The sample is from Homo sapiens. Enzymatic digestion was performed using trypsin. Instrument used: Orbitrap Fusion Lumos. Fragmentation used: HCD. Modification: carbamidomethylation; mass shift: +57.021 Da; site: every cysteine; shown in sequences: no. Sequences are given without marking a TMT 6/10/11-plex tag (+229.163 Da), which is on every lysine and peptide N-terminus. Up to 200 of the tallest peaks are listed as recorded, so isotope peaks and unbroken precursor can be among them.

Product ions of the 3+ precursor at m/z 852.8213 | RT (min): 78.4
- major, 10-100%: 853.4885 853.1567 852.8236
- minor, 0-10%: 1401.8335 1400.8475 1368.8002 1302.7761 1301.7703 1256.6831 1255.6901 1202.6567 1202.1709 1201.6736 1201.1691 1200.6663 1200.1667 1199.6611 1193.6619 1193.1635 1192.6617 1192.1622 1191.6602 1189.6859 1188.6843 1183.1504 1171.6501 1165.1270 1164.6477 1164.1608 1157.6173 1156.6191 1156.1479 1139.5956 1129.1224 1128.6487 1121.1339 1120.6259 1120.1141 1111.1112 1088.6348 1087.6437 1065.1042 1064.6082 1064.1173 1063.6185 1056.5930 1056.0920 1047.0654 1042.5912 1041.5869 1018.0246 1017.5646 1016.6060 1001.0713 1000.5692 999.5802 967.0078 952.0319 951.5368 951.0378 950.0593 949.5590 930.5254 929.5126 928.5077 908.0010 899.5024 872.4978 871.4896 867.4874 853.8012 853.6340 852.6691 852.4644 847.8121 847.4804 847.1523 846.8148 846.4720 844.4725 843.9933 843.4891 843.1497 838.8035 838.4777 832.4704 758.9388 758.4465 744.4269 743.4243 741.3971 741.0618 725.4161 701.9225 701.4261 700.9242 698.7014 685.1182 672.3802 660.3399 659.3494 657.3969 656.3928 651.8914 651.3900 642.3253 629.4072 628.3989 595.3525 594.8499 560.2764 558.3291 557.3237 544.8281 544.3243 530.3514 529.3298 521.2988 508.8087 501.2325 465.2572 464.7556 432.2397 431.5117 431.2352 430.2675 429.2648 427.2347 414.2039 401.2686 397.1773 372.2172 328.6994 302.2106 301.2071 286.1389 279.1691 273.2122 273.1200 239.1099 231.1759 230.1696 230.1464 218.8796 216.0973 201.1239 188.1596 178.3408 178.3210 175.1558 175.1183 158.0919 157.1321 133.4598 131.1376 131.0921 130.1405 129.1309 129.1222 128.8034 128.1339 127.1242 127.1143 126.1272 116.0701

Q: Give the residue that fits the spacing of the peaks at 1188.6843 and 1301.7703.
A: The residue mass of leucine or isoleucine (L/I) is 113.0841, which matches the gap of 113.0860.

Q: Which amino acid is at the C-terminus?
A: Arginine [R].

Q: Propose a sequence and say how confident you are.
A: AQQVSQGLDVLTAKVENAAR - almost certain

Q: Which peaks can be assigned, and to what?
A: 126.1272 = reporter ion; 127.1242 = reporter ion; 128.1339 = reporter ion; 129.1309 = reporter ion; 130.1405 = reporter ion; 131.1376 = reporter ion; 158.0919 = y1-NH3; 175.1183 = y1; 216.0973 = internal SQ; 230.1696 = cleaved tag; 273.1200 = internal SQG; 273.2122 = a1; 286.1389 = internal GLD; 301.2071 = b1; 302.2106 = b1 M+1; 401.2686 = a2; 414.2039 = y4-NH3; 429.2648 = b2; 430.2675 = b2 M+1; 431.2352 = y4; 432.2397 = y4 M+1; 508.8087 = y7 2+; 529.3298 = a3; 530.3514 = internal TAK; 544.3243 = y8 2+; 544.8281 = y8 2+ M+1; 557.3237 = b3; 558.3291 = b3 M+1; 560.2764 = y5; 594.8499 = y9 2+; 595.3525 = y9 2+ M+1; 628.3989 = a4; 629.4072 = a4 M+1; 642.3253 = y6-NH3; 651.3900 = y10 2+; 651.8914 = y10 2+ M+1; 656.3928 = b4; 657.3969 = b4 M+1; 659.3494 = y6; 700.9242 = y11 2+; 701.4261 = y11 2+ M+1; 701.9225 = y11 2+ M+2; 725.4161 = b5-H2O; 743.4243 = b5; 744.4269 = b5 M+1; 758.4465 = y12 2+; 843.4891 = y14 2+; 843.9933 = y14 2+ M+1; 847.1523 = precursor-NH3 3+; 847.4804 = precursor-NH3 3+ M+1; 847.8121 = precursor-NH3 3+ M+2; 852.8236 = precursor 3+; 871.4896 = b6; 872.4978 = b6 M+1; 928.5077 = b7; 929.5126 = b7 M+1; 949.5590 = b14 2+; 950.0593 = b14 2+ M+1; 951.0378 = y16 2+; 999.5802 = y7-NH3; 1000.5692 = y17 2+; 1016.6060 = y7; 1041.5869 = b8; 1042.5912 = b8 M+1; 1056.0920 = y18-NH3 2+; 1056.5930 = y18-NH3 2+ M+1; 1063.6185 = b16 2+; 1087.6437 = y8; 1120.1141 = y19-NH3 2+; 1120.6259 = b17 2+; 1121.1339 = b17 2+ M+1; 1139.5956 = b9-NH3; 1156.1479 = b18 2+; 1156.6191 = b9; 1157.6173 = b9 M+1; 1171.6501 = y9-NH3; 1183.1504 = b19-NH3 2+; 1188.6843 = y9; 1189.6859 = y9 M+1; 1191.6602 = b19 2+; 1192.1622 = b19 2+ M+1; 1192.6617 = b19 2+ M+2; 1193.1635 = b19 2+ M+3; 1255.6901 = b10; 1256.6831 = b10 M+1; 1301.7703 = y10; 1302.7761 = y10 M+1; 1400.8475 = y11

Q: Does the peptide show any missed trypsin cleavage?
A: Number missed: 1, directly after K14.